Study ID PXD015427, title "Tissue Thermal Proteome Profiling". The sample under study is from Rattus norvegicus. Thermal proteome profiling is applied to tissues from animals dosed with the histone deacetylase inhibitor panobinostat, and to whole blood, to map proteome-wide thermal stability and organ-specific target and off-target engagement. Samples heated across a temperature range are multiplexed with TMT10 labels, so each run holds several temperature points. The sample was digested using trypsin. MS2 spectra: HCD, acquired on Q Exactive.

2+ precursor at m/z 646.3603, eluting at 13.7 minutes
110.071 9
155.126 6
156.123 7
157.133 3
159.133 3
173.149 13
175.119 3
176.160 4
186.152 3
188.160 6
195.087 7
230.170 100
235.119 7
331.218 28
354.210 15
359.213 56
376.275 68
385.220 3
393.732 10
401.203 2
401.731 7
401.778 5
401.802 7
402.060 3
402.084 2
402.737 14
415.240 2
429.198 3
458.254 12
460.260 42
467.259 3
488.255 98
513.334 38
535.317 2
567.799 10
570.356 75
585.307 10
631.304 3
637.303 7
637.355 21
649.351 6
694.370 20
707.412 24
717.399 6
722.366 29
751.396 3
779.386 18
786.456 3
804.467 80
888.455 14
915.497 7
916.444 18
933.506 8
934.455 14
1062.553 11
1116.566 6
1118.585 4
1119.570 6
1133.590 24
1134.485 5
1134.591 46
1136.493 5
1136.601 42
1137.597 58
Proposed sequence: [+229.1629]-EEPHGHK[+229.1629]
Confidence: 0.99
PTMs: a TMT 6/10/11-plex tag on the N-terminus and a TMT 6/10/11-plex tag on K7; Calculated monoisotopic mass: 1290.7086 Da; Precursor error: -2.0 ppm; Intensity explained: 70%; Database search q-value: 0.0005; Measured neutral mass: 1290.706 Da
Labelled peaks:
110.071 9 <Imm-H>
155.126 6 <unknown>
156.123 7 <unknown>
157.133 3 <unknown>
159.133 3 <unknown>
173.149 13 <unknown>
175.119 3 <unknown>
176.160 4 <unknown>
186.152 3 <unknown>
188.160 6 <unknown>
195.087 7 <int HG>
230.170 100 <intact tag>
235.119 7 <int PH>
331.218 28 <a1>
354.210 15 <y4++>
359.213 56 <b1>
376.275 68 <y1>
385.220 3 <unknown>
393.732 10 <unknown>
401.203 2 <unknown>
401.731 7 <unknown>
401.778 5 <unknown>
401.802 7 <unknown>
402.060 3 <unknown>
402.084 2 <unknown>
402.737 14 <y5++>
415.240 2 <unknown>
429.198 3 <int PHGH>
458.254 12 <y6-H2O++>
460.260 42 <a2>
467.259 3 <y6++>
488.255 98 <b2>
513.334 38 <y2>
535.317 2 <unknown>
567.799 10 <unknown>
570.356 75 <y3>
585.307 10 <b3>
631.304 3 <unknown>
637.303 7 <unknown>
637.355 21 <precursor-H2O++>
649.351 6 <unknown>
694.370 20 <a4>
707.412 24 <y4>
717.399 6 <unknown>
722.366 29 <b4>
751.396 3 <a5>
779.386 18 <b5>
786.456 3 <unknown>
804.467 80 <y5>
888.455 14 <a6>
915.497 7 <y6-H2O>
916.444 18 <b6>
933.506 8 <y6>
934.455 14 <unknown>
1062.553 11 <unknown>
1116.566 6 <unknown>
1118.585 4 <unknown>
1119.570 6 <unknown>
1133.590 24 <unknown>
1134.485 5 <unknown>
1134.591 46 <unknown>
1136.493 5 <unknown>
1136.601 42 <unknown>
1137.597 58 <unknown>